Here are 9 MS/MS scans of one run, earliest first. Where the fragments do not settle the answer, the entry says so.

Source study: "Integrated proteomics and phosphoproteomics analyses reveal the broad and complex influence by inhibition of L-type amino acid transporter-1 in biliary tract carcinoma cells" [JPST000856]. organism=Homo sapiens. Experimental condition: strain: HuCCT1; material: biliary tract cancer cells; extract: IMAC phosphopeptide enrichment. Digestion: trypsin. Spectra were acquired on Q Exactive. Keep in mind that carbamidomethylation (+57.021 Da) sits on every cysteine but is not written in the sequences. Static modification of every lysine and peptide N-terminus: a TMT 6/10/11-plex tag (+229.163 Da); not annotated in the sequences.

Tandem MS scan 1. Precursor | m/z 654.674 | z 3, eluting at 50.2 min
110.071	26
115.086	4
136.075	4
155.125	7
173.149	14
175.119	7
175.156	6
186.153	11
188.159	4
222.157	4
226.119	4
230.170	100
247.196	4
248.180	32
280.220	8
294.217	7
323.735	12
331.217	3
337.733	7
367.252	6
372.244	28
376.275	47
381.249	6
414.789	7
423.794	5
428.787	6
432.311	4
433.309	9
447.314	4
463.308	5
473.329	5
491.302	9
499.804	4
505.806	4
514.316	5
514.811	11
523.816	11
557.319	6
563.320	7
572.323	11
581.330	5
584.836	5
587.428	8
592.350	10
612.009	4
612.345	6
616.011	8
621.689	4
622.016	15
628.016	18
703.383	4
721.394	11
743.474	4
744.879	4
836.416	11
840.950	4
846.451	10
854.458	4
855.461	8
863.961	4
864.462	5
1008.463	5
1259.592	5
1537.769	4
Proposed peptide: KSS(ph)LGN(deam)DETDK - very likely
Assignments: 376.275 is y1, 491.302 is y2, 592.350 is y3, 721.394 is y4, 836.416 is y5, 1008.463 is y7, 587.428 is b1, 294.217 is b1++, 337.733 is b2++, 703.383 is y4-H2O, 743.474 is b3-H3PO4, 372.244 is b3-H3PO4++, 428.787 is b4-H3PO4++, 514.811 is b6-H3PO4++, 572.323 is b7-H3PO4++, 744.879 is b10-H3PO4++, 622.016 is precursor-H3PO4+++, 230.170 is intact tag

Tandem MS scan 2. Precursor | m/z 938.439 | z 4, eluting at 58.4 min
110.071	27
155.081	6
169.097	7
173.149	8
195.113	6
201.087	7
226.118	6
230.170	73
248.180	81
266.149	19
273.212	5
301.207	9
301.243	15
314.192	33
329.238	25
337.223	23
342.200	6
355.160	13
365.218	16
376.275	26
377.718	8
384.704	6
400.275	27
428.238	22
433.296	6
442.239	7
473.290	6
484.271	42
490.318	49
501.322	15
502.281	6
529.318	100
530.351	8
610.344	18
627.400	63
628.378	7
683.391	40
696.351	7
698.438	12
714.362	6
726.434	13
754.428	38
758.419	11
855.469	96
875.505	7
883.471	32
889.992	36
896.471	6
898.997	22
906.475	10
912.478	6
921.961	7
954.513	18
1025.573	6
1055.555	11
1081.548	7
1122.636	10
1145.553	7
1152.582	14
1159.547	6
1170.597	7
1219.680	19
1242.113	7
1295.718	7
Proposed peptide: ARVAEPGAEATS(ph)STGEESGS(ph)EHPPAVPMHNK at M+2 - long shot / ARVAEPGAEATS(ph)STGEES(ph)GSEHPPAVPMHNK at M+2 - long shot / ARVAEPGAEATSSTGEES(ph)GS(ph)EHPPAVPMHNK at M+2 - long shot / ARVAEPGAEATS(ph)S(ph)TGEESGSEHPPAVPMHNK at M+2 - long shot
Too few site-determining ions to place the modification firmly.
Assignments (first sequence): 376.275 is y1, 490.318 is y2, 314.192 is y3++, 758.419 is y4, 855.469 is y5, 428.238 is y5++, 1025.573 is y7, 1122.636 is y8, 1219.680 is y9, 610.344 is y9++, 301.207 is b1, 473.290 is y2-NH3, 273.212 is a1, 226.118 is internal PGA, 266.149 is internal PPA, 355.160 is internal AEPG, 365.218 is internal PPAV, 110.071 is immonium H, 230.170 is intact tag

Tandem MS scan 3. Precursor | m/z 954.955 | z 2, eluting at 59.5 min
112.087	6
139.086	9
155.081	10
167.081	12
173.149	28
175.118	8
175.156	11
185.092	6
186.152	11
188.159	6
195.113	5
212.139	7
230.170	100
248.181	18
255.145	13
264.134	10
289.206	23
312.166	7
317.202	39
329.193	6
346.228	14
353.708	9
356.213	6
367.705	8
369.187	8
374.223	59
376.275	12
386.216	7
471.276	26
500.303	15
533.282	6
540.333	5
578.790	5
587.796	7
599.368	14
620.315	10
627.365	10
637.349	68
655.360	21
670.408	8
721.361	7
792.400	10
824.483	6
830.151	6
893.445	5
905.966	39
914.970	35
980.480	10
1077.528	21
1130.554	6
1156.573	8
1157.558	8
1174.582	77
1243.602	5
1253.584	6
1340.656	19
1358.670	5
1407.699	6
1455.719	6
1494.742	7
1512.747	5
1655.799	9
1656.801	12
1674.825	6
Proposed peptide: SGPPS(ph)PPSTATSFGGPR - near certain
Assignments: 175.118 is y1, 329.193 is y3, 386.216 is y4, 533.282 is y5, 620.315 is y6, 721.361 is y7, 792.400 is y8, 893.445 is y9, 980.480 is y10, 1077.528 is y11, 1174.582 is y12, 587.796 is y12++, 317.202 is b1, 374.223 is b2, 471.276 is b3, 255.145 is y2-NH3, 312.166 is y3-NH3, 369.187 is y4-NH3, 1156.573 is y12-H2O, 1157.558 is y12-NH3, 578.790 is y12-H2O++, 1243.602 is y13-H3PO4, 1340.656 is y14-H3PO4, 1494.742 is y16-H3PO4, 356.213 is b2-H2O, 637.349 is b5-H3PO4, 289.206 is a1, 346.228 is a2, 905.966 is precursor-H3PO4++, 155.081 is internal GP, 167.081 is internal PS-H2O, 185.092 is internal PS, 195.113 is internal PP, 112.087 is immonium R-NH3, 230.170 is intact tag

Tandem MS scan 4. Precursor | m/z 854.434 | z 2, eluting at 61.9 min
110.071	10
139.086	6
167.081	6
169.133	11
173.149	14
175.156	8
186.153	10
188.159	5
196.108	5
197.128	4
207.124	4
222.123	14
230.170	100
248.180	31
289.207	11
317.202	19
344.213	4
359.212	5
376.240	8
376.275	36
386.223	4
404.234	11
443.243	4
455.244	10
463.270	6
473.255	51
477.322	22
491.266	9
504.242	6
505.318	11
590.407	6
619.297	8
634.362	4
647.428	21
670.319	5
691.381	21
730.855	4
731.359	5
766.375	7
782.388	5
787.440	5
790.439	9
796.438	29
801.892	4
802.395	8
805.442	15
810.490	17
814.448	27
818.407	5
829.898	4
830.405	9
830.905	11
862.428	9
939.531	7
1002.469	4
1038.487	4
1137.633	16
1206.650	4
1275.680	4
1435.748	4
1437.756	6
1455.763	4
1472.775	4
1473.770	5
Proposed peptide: SSSPT(ph)Q(deam)YGLTK - very likely
Assignments: 376.275 is y1, 477.322 is y2, 590.407 is y3, 647.428 is y4, 810.490 is y5, 939.531 is y6, 317.202 is b1, 404.234 is b2, 491.266 is b3, 1206.650 is y9-H3PO4, 386.223 is b2-H2O, 473.255 is b3-H2O, 289.207 is a1, 376.240 is a2, 463.270 is a3, 805.442 is precursor-H3PO4++, 230.170 is intact tag

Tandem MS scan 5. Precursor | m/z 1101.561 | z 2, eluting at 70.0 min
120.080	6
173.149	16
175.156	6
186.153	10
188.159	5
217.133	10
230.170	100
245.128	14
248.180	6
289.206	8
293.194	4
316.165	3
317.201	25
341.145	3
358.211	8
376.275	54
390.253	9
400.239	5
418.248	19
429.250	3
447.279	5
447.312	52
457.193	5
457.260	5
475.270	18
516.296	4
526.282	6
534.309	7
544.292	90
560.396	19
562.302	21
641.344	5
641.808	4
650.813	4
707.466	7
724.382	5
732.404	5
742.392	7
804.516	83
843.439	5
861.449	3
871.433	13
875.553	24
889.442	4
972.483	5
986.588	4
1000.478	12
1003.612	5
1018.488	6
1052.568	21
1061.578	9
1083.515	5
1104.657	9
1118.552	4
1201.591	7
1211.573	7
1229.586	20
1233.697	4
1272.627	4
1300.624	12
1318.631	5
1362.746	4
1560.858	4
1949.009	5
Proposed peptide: STGSPT(ph)Q(deam)ETQAPFIAK - very likely
Assignments: 376.275 is y1, 447.312 is y2, 560.396 is y3, 707.466 is y4, 804.516 is y5, 875.553 is y6, 1003.612 is y7, 1104.657 is y8, 1233.697 is y9, 1362.746 is y10, 317.201 is b1, 418.248 is b2, 475.270 is b3, 562.302 is b4, 986.588 is y7-NH3, 400.239 is b2-H2O, 457.260 is b3-H2O, 544.292 is b4-H2O, 641.344 is b5-H2O, 742.392 is b6-H3PO4, 871.433 is b7-H3PO4, 1000.478 is b8-H3PO4, 1229.586 is b10-H3PO4, 1300.624 is b11-H3PO4, 289.206 is a1, 390.253 is a2, 447.279 is a3, 534.309 is a4, 1052.568 is precursor-H3PO4++, 217.133 is internal PF-CO, 245.128 is internal PF, 316.165 is internal APF, 358.211 is internal PFI, 429.250 is internal APFI, 120.080 is immonium F, 230.170 is intact tag

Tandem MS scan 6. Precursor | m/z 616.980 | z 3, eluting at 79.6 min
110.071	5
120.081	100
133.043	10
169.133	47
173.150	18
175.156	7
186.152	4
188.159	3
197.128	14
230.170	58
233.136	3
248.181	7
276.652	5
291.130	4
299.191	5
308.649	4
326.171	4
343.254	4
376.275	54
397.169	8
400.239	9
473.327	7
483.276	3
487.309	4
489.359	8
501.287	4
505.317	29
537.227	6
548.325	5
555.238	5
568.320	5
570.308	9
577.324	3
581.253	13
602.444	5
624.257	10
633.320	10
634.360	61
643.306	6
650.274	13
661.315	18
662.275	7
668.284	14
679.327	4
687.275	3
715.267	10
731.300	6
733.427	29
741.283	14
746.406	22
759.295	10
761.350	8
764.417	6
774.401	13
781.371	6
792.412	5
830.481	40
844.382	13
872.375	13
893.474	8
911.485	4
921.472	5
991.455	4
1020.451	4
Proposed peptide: S(ph)TTCLFPVEEK - very likely
Assignments: 376.275 is y1, 505.317 is y2, 634.360 is y3, 733.427 is y4, 830.481 is y5, 397.169 is b1, 759.295 is b4, 872.375 is b5, 487.309 is y2-H2O, 400.239 is b2-H3PO4, 501.287 is b3-H3PO4, 581.253 is b3-H2O, 661.315 is b4-H3PO4, 741.283 is b4-H2O, 774.401 is b5-H3PO4, 921.472 is b6-H3PO4, 731.300 is a4, 844.382 is a5, 169.133 is internal PV-CO, 197.128 is internal PV, 326.171 is internal PVE, 120.081 is immonium F, 133.043 is immonium C(cam), 230.170 is intact tag

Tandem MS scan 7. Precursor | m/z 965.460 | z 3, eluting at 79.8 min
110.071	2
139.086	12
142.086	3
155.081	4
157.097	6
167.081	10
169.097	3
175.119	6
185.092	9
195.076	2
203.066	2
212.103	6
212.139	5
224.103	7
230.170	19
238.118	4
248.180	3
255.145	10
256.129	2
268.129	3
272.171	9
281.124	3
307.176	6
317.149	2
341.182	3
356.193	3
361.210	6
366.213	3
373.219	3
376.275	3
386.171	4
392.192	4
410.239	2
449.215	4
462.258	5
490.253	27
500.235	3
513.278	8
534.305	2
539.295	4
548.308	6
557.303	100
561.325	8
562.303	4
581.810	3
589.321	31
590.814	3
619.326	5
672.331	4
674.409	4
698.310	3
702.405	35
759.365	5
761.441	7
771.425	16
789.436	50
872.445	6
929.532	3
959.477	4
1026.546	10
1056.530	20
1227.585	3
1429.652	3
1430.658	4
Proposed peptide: MEVLS(ph)PASP(ox)GGLSDGNPSLSDPSTPR at M+1 - near certain
Assignments: 175.119 is y1, 272.171 is y2, 373.219 is y3, 557.303 is y5, 672.331 is y6, 759.365 is y7, 872.445 is y8, 959.477 is y9, 1056.530 is y10, 1227.585 is y12, 1429.652 is y14, 361.210 is b1, 490.253 is b2, 589.321 is b3, 702.405 is b4, 255.145 is y2-NH3, 356.193 is y3-NH3, 539.295 is y5-H2O, 771.425 is b5-H3PO4, 1026.546 is b8-H3PO4, 462.258 is a2, 561.325 is a3, 674.409 is a4, 157.097 is internal PS-CO, 167.081 is internal PS-H2O, 169.097 is internal PA, 185.092 is internal PS, 203.066 is internal SD, 212.103 is internal NP, 238.118 is internal PAS-H2O, 256.129 is internal PAS, 341.182 is internal P(ox)GGL, 500.235 is internal PSLSD, 230.170 is intact tag, 1430.658 is y14 isotope

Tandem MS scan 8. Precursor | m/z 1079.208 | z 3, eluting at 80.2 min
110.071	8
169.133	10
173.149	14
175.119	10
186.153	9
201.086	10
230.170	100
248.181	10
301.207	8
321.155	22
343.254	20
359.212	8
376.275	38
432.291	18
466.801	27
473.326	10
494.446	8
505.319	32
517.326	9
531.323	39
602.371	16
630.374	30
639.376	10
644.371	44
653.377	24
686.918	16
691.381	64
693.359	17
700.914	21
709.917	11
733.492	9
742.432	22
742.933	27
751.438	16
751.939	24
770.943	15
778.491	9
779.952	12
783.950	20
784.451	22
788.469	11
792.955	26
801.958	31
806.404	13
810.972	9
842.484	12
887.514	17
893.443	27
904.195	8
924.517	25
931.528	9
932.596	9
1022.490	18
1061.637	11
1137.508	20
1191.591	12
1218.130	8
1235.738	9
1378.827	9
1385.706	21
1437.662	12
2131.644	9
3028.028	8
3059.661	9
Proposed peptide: LYKS(ph)EPELTTVAEVDESNGEEK at M+1 - very likely
Assignments: 376.275 is y1, 505.319 is y2, 691.381 is y4, 343.254 is b1, 432.291 is b3++, 1385.706 is b7, 693.359 is b7++, 932.596 is b4-H3PO4, 466.801 is b4-H3PO4++, 1061.637 is b5-H3PO4, 531.323 is b5-H3PO4++, 644.371 is b7-H3PO4++, 700.914 is b8-H3PO4++, 751.438 is b9-H3PO4++, 801.958 is b10-H3PO4++, 230.170 is intact tag, 751.939 is b9-H3PO4++ isotope

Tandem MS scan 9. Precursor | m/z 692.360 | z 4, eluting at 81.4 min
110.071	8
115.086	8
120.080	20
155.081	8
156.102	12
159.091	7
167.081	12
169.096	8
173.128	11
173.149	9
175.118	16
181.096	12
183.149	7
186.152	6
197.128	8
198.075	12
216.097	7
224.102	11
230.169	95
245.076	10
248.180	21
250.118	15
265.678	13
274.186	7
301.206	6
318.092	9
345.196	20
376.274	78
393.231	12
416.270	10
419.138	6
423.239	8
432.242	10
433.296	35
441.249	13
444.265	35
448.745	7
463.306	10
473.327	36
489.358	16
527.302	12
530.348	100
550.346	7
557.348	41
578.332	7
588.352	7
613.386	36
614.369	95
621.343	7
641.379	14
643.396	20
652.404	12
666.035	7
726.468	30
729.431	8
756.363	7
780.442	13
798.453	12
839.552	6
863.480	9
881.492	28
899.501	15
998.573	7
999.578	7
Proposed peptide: DVLGPSTVVANSDESQLLT(ph)PGK at M+1 - near certain
Assignments: 376.274 is y1, 433.296 is y2, 530.348 is y3, 265.678 is y3++, 345.196 is b1, 444.265 is b2, 557.348 is b3, 614.369 is b4, 798.453 is b6, 899.501 is b7, 998.573 is b8, 613.386 is y4-H3PO4, 726.468 is y5-H3PO4, 839.552 is y6-H3PO4, 780.442 is b6-H2O, 881.492 is b7-H2O, 416.270 is a2, 155.081 is internal GP, 216.097 is internal SQ, 245.076 is internal DE, 419.138 is internal SDES, 230.169 is intact tag, 999.578 is b8 isotope